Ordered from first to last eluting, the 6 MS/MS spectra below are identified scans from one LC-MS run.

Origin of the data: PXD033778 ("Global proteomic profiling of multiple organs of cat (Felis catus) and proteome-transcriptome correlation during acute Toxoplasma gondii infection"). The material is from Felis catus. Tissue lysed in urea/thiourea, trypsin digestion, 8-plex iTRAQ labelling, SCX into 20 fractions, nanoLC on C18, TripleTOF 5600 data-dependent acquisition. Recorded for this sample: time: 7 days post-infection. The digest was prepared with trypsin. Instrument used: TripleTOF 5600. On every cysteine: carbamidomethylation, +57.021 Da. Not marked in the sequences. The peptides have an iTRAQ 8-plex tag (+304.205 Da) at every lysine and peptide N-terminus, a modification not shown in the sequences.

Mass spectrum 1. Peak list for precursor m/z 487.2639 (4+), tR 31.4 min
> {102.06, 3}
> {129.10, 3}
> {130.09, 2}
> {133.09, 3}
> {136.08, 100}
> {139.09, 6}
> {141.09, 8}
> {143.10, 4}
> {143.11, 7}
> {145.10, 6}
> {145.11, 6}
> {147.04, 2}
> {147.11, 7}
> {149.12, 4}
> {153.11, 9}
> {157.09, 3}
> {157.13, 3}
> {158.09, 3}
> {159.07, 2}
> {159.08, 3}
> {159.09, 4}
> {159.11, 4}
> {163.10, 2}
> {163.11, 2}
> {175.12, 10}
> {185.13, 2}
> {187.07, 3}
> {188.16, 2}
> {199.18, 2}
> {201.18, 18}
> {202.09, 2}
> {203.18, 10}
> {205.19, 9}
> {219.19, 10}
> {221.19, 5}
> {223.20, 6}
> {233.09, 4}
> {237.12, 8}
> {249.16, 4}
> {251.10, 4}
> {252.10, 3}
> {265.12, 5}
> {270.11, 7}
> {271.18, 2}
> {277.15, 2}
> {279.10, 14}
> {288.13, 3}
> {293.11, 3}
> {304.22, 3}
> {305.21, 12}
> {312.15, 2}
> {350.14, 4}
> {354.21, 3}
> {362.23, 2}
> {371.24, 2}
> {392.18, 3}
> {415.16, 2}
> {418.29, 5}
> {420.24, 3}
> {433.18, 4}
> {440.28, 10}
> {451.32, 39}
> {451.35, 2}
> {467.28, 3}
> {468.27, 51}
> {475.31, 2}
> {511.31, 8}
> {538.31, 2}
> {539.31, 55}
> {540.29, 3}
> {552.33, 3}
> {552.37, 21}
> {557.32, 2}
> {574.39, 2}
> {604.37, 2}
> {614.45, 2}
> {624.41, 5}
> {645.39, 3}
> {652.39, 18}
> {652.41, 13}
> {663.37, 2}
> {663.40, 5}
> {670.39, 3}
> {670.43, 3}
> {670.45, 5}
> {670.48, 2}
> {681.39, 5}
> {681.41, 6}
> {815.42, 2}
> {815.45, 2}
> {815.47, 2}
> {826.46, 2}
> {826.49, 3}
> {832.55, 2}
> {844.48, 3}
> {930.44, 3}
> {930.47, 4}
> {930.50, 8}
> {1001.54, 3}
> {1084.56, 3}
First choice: YALYDATYETK
Probability: 99%
Annotation: 102.06 imm. E; 136.08 imm. Y; 157.13 internal-AL-CO; 185.13 internal-AL; 187.07 internal-DA; 237.12 internal-TY-CO; 249.16 internal-LY-CO; 251.10 internal-YD-CO; 265.12 internal-TY; 277.15 internal-LY; 279.10 internal-YD; 305.21 cleaved tag; 350.14 internal-YDA; 392.18 internal-LYD; 440.28 a(1); 451.32 y(1); 468.27 b(1); 511.31 a(2); 539.31 b(2); 552.37 y(2); 624.41 a(3); 652.41 b(3); 663.40 y(3)-H2O; 681.41 y(3); 815.45 b(4); 826.46 y(4)-H2O; 844.48 y(4); 930.50 b(5); 1001.54 b(6); 1084.56 b(7)-H2O

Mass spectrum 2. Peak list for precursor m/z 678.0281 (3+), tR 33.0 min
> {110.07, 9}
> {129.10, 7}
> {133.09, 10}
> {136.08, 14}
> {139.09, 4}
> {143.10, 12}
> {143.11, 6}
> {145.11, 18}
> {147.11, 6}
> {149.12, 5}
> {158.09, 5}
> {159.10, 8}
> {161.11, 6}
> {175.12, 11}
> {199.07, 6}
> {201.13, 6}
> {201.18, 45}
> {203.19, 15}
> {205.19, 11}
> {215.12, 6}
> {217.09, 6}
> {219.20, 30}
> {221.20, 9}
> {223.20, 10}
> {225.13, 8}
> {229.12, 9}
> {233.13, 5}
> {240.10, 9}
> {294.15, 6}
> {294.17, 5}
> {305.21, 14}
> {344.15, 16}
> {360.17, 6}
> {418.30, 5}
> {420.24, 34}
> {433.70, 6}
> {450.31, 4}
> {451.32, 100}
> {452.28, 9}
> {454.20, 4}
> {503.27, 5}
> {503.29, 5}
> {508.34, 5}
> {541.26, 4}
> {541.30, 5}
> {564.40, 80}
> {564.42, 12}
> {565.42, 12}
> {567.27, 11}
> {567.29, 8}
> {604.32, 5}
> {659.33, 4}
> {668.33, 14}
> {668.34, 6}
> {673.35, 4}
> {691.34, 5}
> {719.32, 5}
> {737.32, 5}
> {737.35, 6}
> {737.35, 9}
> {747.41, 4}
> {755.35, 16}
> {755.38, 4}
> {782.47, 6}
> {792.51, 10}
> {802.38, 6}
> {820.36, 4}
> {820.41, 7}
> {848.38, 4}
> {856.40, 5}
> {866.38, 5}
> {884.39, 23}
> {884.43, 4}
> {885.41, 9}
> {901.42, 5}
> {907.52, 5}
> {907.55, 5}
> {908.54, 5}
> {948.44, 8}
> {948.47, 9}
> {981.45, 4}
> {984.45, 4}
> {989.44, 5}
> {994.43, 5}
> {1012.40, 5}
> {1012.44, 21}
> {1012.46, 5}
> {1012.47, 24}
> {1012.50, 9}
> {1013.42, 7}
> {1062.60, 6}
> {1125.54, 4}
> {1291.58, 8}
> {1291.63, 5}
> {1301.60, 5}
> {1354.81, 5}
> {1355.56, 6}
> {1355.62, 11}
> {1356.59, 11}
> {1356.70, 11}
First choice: DM(ox)TSEQLDDILK
Probability: 99%
Annotation: 305.21 cleaved tag; 344.15 internal-LDD; 420.24 b(1); 451.32 y(1); 564.40 y(2); 567.27 b(2); 668.33 b(3); 737.35 b(4)-H2O; 755.35 b(4); 792.51 y(4); 856.40 a(5); 866.38 b(5)-H2O; 884.39 b(5); 907.55 y(5); 984.45 a(6); 994.43 b(6)-H2O; 1012.46 b(6); 1125.54 b(7)

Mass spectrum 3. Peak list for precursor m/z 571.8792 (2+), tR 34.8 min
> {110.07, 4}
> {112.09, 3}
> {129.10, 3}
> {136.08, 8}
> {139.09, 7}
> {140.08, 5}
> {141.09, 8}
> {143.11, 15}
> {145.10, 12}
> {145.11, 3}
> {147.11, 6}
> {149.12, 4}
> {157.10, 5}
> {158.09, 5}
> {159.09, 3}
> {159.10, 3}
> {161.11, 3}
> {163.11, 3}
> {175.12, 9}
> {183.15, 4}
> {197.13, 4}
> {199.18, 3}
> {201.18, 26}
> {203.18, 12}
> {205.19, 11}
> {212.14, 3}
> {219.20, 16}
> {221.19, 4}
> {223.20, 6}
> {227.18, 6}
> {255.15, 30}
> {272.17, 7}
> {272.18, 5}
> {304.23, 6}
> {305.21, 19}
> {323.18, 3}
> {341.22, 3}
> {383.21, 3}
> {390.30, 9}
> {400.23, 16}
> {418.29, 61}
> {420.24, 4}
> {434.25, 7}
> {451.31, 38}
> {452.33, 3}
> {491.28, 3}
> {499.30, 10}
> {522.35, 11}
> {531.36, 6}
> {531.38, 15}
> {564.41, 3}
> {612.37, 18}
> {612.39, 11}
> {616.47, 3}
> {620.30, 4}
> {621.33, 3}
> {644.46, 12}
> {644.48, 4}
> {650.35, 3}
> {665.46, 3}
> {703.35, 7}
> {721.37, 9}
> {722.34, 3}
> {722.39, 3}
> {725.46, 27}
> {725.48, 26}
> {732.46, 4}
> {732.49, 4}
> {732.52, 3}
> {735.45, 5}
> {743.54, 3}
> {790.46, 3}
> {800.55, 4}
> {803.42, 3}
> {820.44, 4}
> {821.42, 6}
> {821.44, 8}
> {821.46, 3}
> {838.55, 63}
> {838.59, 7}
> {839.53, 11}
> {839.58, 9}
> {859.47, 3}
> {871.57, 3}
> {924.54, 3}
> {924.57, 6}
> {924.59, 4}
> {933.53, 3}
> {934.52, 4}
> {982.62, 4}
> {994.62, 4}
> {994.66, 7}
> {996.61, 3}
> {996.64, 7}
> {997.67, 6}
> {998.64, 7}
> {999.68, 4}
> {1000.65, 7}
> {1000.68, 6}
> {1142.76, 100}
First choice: LLLVGAPR
Probability: 99%
Annotation: 158.09 y(1)-NH3; 175.12 y(1); 255.15 y(2)-NH3; 272.17 y(2); 305.21 cleaved tag; 383.21 y(4)-NH3; 390.30 a(1); 400.23 y(4); 418.29 b(1); 499.30 y(5); 531.38 b(2); 612.39 y(6); 616.47 a(3); 644.46 b(3); 725.46 y(7); 743.54 b(4); 800.55 b(5); 871.57 b(6); 1142.76 prec

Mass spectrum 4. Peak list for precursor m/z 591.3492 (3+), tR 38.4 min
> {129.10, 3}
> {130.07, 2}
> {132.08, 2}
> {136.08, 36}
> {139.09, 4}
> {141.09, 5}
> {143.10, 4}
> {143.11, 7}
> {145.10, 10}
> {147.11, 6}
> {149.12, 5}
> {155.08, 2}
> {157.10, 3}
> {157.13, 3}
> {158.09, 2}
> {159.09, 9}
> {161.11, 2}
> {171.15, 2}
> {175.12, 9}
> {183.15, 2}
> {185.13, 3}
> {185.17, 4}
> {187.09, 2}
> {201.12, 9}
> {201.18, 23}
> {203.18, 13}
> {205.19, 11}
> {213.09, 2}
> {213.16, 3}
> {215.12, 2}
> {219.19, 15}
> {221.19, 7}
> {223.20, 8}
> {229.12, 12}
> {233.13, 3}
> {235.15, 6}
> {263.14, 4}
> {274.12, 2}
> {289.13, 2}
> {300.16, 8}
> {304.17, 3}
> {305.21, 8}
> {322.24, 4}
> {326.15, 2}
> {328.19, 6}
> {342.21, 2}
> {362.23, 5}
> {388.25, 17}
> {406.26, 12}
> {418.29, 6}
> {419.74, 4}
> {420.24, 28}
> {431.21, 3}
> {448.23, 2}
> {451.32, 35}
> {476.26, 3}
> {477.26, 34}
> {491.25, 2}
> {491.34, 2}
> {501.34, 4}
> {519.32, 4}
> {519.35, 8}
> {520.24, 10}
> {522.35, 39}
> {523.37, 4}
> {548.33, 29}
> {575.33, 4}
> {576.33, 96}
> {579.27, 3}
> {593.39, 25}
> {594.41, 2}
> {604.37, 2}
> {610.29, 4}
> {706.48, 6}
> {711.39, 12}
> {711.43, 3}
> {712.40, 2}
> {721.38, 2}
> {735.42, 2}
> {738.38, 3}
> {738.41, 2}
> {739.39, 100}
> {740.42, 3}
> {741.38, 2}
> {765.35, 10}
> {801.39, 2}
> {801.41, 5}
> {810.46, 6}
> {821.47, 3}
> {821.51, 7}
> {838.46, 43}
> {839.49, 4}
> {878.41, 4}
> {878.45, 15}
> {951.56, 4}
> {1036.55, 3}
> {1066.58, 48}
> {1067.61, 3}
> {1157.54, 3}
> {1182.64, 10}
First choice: DGVYVLDLAAK
Probability: 99%
Annotation: 129.10 internal-GV-CO; 136.08 imm. Y; 157.10 internal-GV; 157.13 internal-LA-CO; 185.13 internal-LA; 185.17 internal-VL-CO; 201.12 internal-LD-CO; 213.16 internal-VL; 229.12 internal-LD; 235.15 internal-VY-CO; 263.14 internal-VY; 305.21 cleaved tag; 328.19 internal-VLD; 420.24 b(1); 451.32 y(1); 477.26 b(2); 491.25 internal-YVLD; 522.35 y(2); 548.33 a(3); 576.33 b(3); 593.39 y(3); 706.48 y(4); 721.38 b(4)-H2O; 739.39 b(4); 810.46 a(5); 821.51 y(5); 838.46 b(5); 951.56 b(6); 1066.58 b(7)

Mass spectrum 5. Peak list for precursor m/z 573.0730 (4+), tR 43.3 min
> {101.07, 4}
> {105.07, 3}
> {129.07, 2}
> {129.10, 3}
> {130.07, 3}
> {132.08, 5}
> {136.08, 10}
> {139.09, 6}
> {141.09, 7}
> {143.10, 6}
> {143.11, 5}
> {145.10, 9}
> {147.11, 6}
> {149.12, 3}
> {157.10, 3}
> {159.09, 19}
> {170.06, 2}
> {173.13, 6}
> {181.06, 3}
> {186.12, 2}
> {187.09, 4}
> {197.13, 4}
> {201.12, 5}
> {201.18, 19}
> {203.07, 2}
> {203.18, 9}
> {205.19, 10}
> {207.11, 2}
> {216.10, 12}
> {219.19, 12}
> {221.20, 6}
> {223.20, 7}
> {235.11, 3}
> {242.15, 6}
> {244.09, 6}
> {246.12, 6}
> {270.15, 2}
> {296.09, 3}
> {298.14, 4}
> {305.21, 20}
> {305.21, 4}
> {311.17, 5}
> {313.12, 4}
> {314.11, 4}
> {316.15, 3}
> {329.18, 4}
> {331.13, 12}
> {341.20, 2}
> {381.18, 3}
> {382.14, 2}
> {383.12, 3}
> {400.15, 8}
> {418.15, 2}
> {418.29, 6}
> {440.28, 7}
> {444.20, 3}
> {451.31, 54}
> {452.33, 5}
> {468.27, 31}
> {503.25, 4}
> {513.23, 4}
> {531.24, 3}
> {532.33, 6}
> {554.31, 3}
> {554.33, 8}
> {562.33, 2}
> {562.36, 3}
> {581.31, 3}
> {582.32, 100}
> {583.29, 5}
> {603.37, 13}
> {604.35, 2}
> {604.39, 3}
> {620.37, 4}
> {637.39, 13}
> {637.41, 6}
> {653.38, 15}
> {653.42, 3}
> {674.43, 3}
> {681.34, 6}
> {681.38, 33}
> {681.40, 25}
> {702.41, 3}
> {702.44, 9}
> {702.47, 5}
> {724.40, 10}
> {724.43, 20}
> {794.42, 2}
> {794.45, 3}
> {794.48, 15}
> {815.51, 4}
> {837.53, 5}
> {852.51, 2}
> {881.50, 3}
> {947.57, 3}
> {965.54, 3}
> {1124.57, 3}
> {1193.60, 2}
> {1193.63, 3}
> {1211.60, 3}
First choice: LGGAVLSFSEATSSVQK
Probability: 90%
Annotation: 305.21 cleaved tag; 418.29 b(1); 451.31 y(1); 468.27 y(6)-H2O++; 532.33 b(3); 603.37 b(4); 702.44 b(5); 794.42 y(12)++; 852.51 y(5)

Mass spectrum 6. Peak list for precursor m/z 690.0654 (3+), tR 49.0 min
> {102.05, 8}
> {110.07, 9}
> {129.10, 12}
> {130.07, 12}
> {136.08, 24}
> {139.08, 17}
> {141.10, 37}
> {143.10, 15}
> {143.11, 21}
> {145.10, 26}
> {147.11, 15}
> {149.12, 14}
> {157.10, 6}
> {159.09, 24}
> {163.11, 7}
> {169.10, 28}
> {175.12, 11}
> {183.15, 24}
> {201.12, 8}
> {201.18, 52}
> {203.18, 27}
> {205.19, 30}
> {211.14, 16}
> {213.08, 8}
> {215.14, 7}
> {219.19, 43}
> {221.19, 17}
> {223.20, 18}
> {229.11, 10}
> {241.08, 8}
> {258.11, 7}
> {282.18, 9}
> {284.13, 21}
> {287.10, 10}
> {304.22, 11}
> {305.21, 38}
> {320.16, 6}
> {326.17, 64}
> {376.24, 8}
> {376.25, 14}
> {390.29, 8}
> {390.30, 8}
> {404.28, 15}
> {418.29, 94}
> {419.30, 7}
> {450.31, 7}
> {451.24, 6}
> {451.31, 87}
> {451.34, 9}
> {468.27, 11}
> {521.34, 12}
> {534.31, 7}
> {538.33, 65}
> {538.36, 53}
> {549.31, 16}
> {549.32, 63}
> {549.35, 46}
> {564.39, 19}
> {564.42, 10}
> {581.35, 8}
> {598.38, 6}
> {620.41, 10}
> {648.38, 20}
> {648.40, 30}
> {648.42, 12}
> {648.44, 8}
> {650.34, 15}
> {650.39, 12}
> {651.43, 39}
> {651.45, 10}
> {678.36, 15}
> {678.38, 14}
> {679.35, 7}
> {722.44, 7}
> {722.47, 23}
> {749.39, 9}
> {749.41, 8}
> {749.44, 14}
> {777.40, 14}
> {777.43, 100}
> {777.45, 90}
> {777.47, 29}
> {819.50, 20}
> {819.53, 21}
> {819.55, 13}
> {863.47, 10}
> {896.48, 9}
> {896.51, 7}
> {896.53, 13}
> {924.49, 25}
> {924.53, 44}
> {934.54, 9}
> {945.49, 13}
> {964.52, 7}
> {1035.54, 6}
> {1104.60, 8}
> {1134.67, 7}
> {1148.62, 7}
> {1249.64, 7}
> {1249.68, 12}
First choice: LMVEFPLDPALSK
Probability: 99%
Annotation: 102.05 imm. E; 282.18 internal-PAL; 284.13 internal-DPA; 305.21 cleaved tag; 326.17 internal-PLD; 390.30 a(1); 418.29 b(1); 451.31 y(1); 521.34 a(2); 538.36 y(2); 549.35 b(2); 620.41 a(3); 648.40 b(3); 651.43 y(3); 722.47 y(4); 777.45 b(4); 819.53 y(5); 924.53 b(5); 934.54 y(6); 1134.67 b(7); 1249.68 b(8)